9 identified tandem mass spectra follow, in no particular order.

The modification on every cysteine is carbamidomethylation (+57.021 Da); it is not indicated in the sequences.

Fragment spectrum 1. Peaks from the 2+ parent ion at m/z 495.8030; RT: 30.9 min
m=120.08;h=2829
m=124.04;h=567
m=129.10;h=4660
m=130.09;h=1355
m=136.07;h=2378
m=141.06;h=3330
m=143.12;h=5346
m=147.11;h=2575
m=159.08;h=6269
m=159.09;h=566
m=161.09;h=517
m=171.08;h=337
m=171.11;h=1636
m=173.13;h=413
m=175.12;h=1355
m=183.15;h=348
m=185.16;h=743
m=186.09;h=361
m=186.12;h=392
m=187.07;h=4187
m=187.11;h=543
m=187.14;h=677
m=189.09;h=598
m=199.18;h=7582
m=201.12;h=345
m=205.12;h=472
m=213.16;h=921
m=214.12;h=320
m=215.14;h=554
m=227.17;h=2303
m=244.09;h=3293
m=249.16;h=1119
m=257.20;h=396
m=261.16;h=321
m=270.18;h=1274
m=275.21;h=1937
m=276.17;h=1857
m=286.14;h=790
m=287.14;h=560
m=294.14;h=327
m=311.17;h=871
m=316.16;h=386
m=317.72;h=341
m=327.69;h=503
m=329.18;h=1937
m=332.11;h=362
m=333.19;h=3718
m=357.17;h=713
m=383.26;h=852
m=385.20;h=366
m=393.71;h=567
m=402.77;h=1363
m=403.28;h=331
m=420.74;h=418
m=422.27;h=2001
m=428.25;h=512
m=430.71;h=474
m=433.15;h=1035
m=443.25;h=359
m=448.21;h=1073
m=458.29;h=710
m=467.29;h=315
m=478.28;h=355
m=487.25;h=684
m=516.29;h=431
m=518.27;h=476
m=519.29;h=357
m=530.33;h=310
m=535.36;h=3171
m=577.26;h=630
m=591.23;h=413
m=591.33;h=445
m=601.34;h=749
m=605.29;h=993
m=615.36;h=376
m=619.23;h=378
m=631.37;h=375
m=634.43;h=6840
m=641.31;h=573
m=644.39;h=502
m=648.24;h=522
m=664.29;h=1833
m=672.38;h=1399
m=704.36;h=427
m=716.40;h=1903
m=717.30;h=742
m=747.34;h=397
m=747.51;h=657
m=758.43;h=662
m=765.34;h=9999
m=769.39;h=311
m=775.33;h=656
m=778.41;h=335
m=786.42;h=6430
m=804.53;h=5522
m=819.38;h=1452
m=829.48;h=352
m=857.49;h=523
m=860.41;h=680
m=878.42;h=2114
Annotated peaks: y1 147.11 | y2 275.21 | y3 422.27 | y4 535.36 | y5 634.43 | y5^2 317.72 | y6 747.51 | y7 804.53 | y7^2 402.77 | y8^2 467.29 | b2 187.07 | b3 244.09 | b4 357.17 | b7 716.40 | y1-18 129.10 | y1-17 130.09 | y2-18 257.20 | y8-18^2 458.29 | a2 159.08 | a4 329.18 | internal GIV 270.18 | internal GIVL 383.26 | imm F 120.08
Best match: GEGIVLFKK 0.99
PTMs: none | Elemental formula: C47H79N11O12 | Calculated monoisotopic mass: 989.5910 Da | Intensity explained: 39% | Source protein: Protein disulfide-isomerase 2 (pdi-2, Q17770)

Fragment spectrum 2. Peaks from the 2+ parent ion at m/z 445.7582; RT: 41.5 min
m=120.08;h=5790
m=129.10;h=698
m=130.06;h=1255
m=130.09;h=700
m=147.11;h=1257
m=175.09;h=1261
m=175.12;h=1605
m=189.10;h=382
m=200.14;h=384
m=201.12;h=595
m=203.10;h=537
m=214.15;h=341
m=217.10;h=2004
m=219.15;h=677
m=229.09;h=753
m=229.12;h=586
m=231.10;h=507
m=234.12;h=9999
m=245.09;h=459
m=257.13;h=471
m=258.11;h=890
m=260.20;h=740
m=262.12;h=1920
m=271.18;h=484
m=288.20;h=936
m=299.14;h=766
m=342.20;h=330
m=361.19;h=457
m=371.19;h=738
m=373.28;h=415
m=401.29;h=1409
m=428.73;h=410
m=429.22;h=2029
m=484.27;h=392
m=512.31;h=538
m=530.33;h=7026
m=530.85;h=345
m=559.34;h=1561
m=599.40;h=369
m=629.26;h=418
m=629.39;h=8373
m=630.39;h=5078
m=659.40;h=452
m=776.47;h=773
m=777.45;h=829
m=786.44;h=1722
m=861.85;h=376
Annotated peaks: y1 175.12 | y2 288.20 | y3 401.29 | y4 530.33 | y5 629.39 | y6 776.47 | b2 262.12 | b3 361.19 | y2-17 271.18 | y4-18 512.31 | b2-17 245.09 | a2 234.12 | internal VE-28 201.12 | internal VE 229.12 | internal VEI 342.20 | imm F 120.08
Best match: NFVEILR 0.99
PTMs: none | Elemental formula: C41H67N11O11 | Calculated monoisotopic mass: 889.5022 Da | Intensity explained: 59% | Source protein: Thioredoxin domain-containing protein (prdx-6, Q8MXT1)

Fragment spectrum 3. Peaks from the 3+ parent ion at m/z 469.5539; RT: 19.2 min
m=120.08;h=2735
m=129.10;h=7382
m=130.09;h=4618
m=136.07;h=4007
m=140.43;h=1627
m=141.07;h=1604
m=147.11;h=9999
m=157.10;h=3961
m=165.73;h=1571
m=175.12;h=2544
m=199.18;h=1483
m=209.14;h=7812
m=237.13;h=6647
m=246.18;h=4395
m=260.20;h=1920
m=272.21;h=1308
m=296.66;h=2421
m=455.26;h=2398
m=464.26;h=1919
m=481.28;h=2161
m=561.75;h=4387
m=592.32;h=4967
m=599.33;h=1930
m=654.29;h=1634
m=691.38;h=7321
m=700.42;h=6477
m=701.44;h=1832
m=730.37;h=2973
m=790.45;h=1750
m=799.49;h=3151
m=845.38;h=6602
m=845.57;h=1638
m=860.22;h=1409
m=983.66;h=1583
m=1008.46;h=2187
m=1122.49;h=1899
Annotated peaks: y1 175.12 | y5 599.33 | y6 730.37 | y7 845.38 | y8 1008.46 | y10 1122.49 | y10^2 561.75 | y13^2 654.29 | b2 157.10 | a2 129.10 | imm Y 136.07
Best match: VGGAGGYDMSTHVR 0.99
PTMs: none | Elemental formula: C58H91N19O20S | Calculated monoisotopic mass: 1405.6408 Da | Intensity explained: 32% | Source protein: Phosphatidylinositol-binding clathrin assembly protein unc-11 (unc-11, Q9XZI6)

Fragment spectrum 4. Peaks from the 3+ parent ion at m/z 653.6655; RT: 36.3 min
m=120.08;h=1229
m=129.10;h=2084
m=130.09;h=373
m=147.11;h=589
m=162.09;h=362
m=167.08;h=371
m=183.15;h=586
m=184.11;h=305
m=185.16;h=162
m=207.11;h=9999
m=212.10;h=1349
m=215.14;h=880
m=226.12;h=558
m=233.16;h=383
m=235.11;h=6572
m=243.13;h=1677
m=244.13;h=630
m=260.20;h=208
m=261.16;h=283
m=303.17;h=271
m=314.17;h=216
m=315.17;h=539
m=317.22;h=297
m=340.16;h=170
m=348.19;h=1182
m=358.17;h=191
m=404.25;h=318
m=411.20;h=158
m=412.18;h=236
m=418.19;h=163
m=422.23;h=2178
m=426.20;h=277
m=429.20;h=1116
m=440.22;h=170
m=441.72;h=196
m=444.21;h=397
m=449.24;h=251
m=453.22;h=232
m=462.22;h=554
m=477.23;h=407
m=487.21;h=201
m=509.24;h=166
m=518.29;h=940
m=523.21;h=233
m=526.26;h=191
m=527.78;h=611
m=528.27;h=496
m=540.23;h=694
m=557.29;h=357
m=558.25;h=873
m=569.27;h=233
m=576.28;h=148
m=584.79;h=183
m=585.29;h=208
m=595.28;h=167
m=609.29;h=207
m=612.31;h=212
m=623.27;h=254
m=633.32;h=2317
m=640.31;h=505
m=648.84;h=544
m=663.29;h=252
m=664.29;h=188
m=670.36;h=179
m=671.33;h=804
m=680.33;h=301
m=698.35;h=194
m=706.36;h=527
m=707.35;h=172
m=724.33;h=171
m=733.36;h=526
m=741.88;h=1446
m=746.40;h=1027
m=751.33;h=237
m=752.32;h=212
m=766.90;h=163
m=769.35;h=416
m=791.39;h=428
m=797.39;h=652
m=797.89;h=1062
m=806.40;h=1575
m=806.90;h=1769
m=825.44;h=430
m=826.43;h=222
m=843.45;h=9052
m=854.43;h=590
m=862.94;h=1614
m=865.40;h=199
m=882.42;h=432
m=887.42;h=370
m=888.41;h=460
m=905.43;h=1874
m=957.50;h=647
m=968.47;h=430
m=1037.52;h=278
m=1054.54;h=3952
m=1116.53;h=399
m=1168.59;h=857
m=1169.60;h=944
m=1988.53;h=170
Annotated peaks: y1 147.11 | y2 260.20 | y3 317.22 | y4 404.25 | y5 518.29 | y6 633.32 | y7 746.40 | y8 843.45 | y8^2 422.23 | y9 957.50 | y10 1054.54 | y10^2 527.78 | y11 1168.59 | y11^2 584.79 | y12^2 648.84 | y13^2 706.36 | y14^2 741.88 | y15^2 806.40 | y16^2 862.94 | b2 235.11 | b3 348.19 | b4 477.23 | b6 663.29 | b7 791.39 | b8 905.43 | b8^2 453.22 | b10 1116.53 | y1-18 129.10 | y1-17 130.09 | y8-18 825.44 | y8-17 826.43 | y10-17 1037.52 | y11-17^2 576.28 | y14-17^2 733.36 | y15-18^2 797.39 | y15-17^2 797.89 | y16-17^2 854.43 | b8-18 887.42 | b8-17 888.41 | b8-18^2 444.21 | a2 207.11 | a4 449.24 | internal NP-28 184.11 | internal NP 212.10 | internal LE-28 215.14 | internal FL-28 233.16 | internal LE 243.13 | internal DK 244.13 | internal FL 261.16 | internal LEA 314.17 | internal ADK 315.17 | internal DKN 358.17 | internal ADKN 429.20 | imm F 120.08 | y15^2+i 806.90 | y11+i 1169.60
Best match: SFLEADKNPNPIDNSGIK 0.99
PTMs: none | Elemental formula: C85H135N23O30 | Calculated monoisotopic mass: 1957.9745 Da | Intensity explained: 84% | Source protein: Ubiquitin carboxyl-terminal hydrolase cyk-3 (cyk-3, Q8WT44)

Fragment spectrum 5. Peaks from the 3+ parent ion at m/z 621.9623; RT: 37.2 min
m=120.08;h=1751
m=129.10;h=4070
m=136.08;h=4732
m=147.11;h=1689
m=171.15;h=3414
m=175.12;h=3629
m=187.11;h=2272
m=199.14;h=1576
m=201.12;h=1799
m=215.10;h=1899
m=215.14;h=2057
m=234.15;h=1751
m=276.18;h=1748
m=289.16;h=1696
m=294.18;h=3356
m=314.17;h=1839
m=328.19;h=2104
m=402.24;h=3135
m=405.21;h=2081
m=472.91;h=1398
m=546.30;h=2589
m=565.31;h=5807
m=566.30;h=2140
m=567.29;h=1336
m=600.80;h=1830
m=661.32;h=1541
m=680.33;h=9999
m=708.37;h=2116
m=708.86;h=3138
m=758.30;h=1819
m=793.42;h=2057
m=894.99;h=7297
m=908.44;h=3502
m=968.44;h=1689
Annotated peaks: y1 175.12 | y2 289.16 | y3 402.24 | y4 565.31 | y5 680.33 | y6 793.42 | y7 908.44 | b2 199.14 | b3 314.17 | a2 171.15 | internal VD-28 187.11 | internal VD 215.10 | imm Y 136.08
Best match: VVDVNGEDQDIDYLNR 0.99
PTMs: none | Elemental formula: C78H122N22O31 | Calculated monoisotopic mass: 1862.8646 Da | Intensity explained: 48% | Source protein: Lamin-1 (lmn-1, Q21443)

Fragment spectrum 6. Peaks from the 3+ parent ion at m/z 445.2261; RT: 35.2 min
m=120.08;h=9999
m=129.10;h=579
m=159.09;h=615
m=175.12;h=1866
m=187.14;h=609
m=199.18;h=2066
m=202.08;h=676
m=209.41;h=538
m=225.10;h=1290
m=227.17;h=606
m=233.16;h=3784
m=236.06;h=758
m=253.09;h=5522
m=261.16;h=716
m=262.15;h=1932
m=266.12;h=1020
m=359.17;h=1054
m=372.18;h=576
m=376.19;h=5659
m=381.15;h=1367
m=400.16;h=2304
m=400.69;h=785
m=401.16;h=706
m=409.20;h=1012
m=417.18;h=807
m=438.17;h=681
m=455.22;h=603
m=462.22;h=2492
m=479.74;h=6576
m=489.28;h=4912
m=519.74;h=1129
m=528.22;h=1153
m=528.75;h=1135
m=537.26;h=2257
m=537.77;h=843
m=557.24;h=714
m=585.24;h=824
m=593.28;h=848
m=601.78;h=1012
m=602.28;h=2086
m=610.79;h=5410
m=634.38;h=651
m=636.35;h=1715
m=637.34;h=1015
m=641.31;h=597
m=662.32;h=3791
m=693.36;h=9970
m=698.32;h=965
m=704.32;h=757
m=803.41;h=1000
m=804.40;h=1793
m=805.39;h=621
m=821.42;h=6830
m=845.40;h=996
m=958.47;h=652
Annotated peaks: y1 175.12 | y2 262.15 | y4 489.28 | y5 636.35 | y6 693.36 | y7 821.42 | y9^2 537.26 | y10^2 610.79 | b2 261.16 | b3 376.19 | b5 641.31 | b6 698.32 | b7 845.40 | b8 958.47 | b8^2 479.74 | y3-17 359.17 | y7-18 803.41 | y7-17 804.40 | y9-17^2 528.75 | y10-18^2 601.78 | y10-17^2 602.28 | a2 233.16 | internal NS 202.08 | internal DH-28 225.10 | internal DH 253.09 | internal HQ 266.12 | internal DHQ 381.15 | internal FDH 400.16 | internal DHQG 438.17 | imm F 120.08
Best match: LFDHQGFLNSR 0.99
PTMs: none | Elemental formula: C60H88N18O17 | Calculated monoisotopic mass: 1332.6575 Da | Intensity explained: 77% | Source protein: 26S proteasome non-ATPase regulatory subunit 3 (rpn-3, Q04908)

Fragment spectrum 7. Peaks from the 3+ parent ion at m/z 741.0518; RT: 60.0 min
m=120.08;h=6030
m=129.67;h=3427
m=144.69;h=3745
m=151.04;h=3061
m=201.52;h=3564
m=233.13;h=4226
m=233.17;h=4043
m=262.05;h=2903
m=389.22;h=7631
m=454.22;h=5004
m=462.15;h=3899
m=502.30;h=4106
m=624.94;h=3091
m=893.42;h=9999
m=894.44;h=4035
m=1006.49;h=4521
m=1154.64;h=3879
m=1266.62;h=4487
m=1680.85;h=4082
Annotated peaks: y8 893.42 | y9 1006.49 | y11 1266.62 | b3 389.22 | b4 502.30 | a2 233.17 | internal PIQD 454.22 | imm F 120.08
Best match: FLQLPIQDPYLTENLSSDK 0.90
PTMs: none | Elemental formula: C101H157N23O33 | Calculated monoisotopic mass: 2220.1314 Da | Intensity explained: 53% | Source protein: SWI/SNF complex subunit SMARCC2 (swsn-1, H8ESF3)

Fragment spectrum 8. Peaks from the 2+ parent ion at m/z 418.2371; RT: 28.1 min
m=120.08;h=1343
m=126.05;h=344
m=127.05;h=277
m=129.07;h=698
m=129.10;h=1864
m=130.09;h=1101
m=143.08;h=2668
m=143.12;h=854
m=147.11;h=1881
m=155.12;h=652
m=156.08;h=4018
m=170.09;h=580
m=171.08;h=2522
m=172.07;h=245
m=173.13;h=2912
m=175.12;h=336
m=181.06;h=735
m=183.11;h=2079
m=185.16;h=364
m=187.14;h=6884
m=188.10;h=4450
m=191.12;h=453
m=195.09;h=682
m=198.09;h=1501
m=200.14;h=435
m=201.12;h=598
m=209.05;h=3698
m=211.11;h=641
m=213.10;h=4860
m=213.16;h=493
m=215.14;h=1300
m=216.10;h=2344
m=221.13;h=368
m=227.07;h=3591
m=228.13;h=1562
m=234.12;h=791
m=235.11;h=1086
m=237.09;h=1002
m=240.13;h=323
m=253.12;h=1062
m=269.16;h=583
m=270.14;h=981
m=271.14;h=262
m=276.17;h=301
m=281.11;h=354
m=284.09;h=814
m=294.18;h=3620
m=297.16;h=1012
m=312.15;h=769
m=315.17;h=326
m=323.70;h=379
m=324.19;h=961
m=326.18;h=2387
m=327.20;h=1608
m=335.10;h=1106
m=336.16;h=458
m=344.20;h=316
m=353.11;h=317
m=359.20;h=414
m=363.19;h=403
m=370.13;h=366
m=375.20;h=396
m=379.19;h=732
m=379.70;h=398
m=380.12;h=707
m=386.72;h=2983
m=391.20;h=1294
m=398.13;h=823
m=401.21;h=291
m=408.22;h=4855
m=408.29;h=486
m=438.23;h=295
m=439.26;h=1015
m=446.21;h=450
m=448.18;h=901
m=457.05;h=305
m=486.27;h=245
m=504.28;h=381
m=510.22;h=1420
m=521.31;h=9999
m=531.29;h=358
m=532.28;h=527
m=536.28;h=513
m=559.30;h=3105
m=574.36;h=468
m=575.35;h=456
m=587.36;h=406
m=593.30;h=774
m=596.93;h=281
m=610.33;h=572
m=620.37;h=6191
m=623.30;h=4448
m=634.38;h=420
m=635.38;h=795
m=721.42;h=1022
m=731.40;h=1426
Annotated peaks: y1 147.11 | y2 294.18 | y3 408.22 | y4 521.31 | y5 620.37 | y6 721.42 | b2 216.10 | b3 315.17 | y1-18 129.10 | y1-17 130.09 | y2-18 276.17 | y3-17 391.20 | y4-17 504.28 | b2-18 198.09 | b3-18 297.16 | a2 188.10 | internal VIN 327.20 | internal INF 375.20 | imm F 120.08
Best match: NTVINFK 0.99
PTMs: none | Elemental formula: C38H62N10O11 | Calculated monoisotopic mass: 834.4600 Da | Intensity explained: 35% | Source protein: Heat shock protein 110 (hsp-110, Q05036)

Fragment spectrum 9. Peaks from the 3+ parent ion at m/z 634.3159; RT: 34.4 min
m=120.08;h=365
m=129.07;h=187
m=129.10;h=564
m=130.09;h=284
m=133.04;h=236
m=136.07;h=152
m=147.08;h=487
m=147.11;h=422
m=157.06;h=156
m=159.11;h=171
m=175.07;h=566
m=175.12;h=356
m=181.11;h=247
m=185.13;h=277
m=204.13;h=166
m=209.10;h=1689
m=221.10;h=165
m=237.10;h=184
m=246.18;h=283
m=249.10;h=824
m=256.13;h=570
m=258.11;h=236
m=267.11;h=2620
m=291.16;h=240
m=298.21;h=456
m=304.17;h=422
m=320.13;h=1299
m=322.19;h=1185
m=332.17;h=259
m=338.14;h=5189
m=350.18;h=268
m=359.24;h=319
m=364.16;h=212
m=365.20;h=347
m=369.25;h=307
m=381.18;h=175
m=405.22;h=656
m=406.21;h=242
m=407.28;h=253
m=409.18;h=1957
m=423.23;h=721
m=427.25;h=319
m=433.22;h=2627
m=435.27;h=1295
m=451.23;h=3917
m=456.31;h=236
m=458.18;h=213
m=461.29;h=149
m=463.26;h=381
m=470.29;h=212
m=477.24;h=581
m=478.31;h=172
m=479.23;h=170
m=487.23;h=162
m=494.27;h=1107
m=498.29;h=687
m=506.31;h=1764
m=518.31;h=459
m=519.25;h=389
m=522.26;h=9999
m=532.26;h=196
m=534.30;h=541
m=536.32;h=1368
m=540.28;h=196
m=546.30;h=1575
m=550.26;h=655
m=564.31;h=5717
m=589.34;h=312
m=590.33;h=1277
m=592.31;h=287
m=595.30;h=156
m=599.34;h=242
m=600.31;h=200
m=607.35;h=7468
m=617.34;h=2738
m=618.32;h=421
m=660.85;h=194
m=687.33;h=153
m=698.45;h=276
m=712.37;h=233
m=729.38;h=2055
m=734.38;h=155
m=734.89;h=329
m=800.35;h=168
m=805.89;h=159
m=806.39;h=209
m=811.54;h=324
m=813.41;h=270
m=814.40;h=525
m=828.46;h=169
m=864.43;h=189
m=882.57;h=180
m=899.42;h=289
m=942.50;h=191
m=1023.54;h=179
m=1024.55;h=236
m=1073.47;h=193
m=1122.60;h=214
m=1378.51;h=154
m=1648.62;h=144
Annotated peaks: y1 147.11 | y2 204.13 | y3 291.16 | y5 519.25 | y7 729.38 | y7^2 365.20 | y8 828.46 | y9 942.50 | y10^2 540.28 | y12^2 660.85 | y13^2 734.38 | y14^2 814.40 | b2 175.07 | b9 1073.47 | b14^2 805.89 | y1-18 129.10 | y1-17 130.09 | y7-17 712.37 | y8-17^2 406.21 | y11-18^2 595.30 | b2-18 157.06 | b3-18 256.13 | a2 147.08 | imm F 120.08 | imm C(cam) 133.04 | b14^2+i 806.39
Best match: SSVCFLQHNVPINNSGK 0.90
PTMs: only the fixed ones | Elemental formula: C81H129N25O26S | Calculated monoisotopic mass: 1899.9261 Da | Intensity explained: 12% | Source protein: Mitotic checkpoint serine/threonine-protein kinase bub-1 (bub-1, Q21776)

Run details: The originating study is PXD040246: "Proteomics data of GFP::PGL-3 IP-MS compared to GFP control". Sampled organism(s): Caenorhabditis elegans. Sample conditions: material: embryos; treatment: heat stress (26 °C); extract: GFP-Trap immunoprecipitation. The enzyme used for digestion was trypsin. Instrument = Orbitrap Exploris 480; fragmentation = HCD.